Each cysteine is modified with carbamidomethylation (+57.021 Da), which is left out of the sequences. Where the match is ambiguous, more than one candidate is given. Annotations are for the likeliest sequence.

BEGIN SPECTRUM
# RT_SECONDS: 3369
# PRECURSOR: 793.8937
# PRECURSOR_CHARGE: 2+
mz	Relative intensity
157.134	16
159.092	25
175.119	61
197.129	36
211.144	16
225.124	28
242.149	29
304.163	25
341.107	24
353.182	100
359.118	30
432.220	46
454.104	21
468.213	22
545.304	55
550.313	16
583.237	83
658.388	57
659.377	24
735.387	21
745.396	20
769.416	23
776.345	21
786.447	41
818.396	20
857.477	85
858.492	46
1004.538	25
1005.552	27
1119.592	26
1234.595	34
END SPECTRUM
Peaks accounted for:
m/z 175.119: y1
m/z 197.129: a2
m/z 225.124: b2
m/z 242.149: int. LQ
m/z 304.163: y2
m/z 353.182: b3
m/z 359.118: int. QDD
m/z 432.220: y3
m/z 468.213: b4
m/z 545.304: y4
m/z 583.237: b5
m/z 658.388: y5
m/z 769.416: y6-NH3
m/z 786.447: y6
m/z 857.477: y7
m/z 1004.538: y8
m/z 1119.592: y9
m/z 1234.595: y10
Sequences that fit:
1) (pyro)-QLQDDFAQLLQER - high, 99%
Molecular formula: C69H107N19O24; Mass error: -0.5 ppm; Explained intensity: 73%; Order taken from the database: Q1-L2

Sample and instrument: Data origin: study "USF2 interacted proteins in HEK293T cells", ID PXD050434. Source species: Homo sapiens. Recorded for this sample: strain: HEK293T; material: cells; genotype: overexpression of GFP-USF2; treatment: GFP-Trap pull-down (bait GFP-USF2); extract: GFP-Trap eluate. Proteolysis: trypsin. Acquisition: HCD on Orbitrap Exploris 240.